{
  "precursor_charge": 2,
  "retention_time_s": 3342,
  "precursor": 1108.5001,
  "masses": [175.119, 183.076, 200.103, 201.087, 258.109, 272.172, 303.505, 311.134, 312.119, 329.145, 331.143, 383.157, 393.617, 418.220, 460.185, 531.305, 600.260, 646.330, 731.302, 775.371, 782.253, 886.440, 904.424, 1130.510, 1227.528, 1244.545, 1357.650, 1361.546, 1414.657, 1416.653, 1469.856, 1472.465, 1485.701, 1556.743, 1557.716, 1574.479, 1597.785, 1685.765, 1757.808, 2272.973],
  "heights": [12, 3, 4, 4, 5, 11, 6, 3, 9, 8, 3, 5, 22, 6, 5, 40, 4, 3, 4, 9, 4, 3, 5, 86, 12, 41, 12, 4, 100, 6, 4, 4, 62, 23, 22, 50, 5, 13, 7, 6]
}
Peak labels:
mz,ion
175.119,y1
183.076,internal EA-18
200.103,internal AQ
201.087,internal EA
258.109,internal QE
311.134,internal AQE-18
329.145,internal AQE
331.143,b3
418.220,y3
460.185,b4
531.305,y4
646.330,y5
731.302,b7
775.371,y6
904.424,y7
1130.510,y9
1227.528,y10-17
1244.545,y10
1357.650,y11
1414.657,y12
1485.701,y13
1556.743,y14
1685.765,y15
Leading candidate: MAQEAEAAGLNPEEEDLGWR
Certainty: 0.99
Lower-ranked matches: n/a
PTMs: none; Intensity explained: 73%; Precursor neutral mass: 2214.986 Da; Order taken from the database: M1-Q3, P12-E13, G18-W19

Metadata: The analysed material came from Schistosoma mansoni. Sample conditions: material: esophageal fragment; time: adult, 45 days after mouse infection. Digestion protease: trypsin.